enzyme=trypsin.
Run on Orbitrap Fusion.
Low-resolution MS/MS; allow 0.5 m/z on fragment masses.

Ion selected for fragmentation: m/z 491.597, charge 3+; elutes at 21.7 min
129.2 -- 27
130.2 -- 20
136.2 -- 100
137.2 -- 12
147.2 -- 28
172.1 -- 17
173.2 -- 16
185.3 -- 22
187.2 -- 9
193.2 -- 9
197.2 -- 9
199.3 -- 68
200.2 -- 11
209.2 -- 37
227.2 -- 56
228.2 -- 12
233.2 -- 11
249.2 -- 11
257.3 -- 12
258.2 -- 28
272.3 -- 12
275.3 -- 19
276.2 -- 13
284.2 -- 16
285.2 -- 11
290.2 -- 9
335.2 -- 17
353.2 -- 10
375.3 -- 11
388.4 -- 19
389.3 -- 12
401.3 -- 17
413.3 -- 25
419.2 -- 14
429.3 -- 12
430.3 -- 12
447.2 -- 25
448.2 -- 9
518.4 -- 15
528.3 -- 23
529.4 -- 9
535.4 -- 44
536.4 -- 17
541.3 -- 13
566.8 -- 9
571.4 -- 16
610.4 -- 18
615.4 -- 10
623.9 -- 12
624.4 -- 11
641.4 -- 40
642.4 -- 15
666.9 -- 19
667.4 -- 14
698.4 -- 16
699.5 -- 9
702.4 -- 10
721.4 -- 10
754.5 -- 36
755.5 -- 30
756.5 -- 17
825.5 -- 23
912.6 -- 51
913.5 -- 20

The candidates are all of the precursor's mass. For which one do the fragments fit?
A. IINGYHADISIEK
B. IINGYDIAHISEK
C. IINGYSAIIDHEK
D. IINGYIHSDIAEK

IINGYSAIIDHEK (C). A count of matched b and y ions gives 9 for A, 6 for B, 11 for C and 6 for D.

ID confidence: confident, 99%
Interpreted peaks: 129.2 [y_1-H2O], 136.2 [Y immonium], 147.2 [y_1], 199.3 [a_2], 209.2 [b_2-H2O], 227.2 [b_2], 276.2 [y_2], 413.3 [y_3], 528.3 [y_4], 529.4 [y_4 iso1], 566.8 [y_10 2+], 623.9 [y_11 2+], 641.4 [y_5], 642.4 [y_5 iso1], 754.5 [y_6], 825.5 [y_7], 912.6 [y_8], 913.5 [y_8 iso1]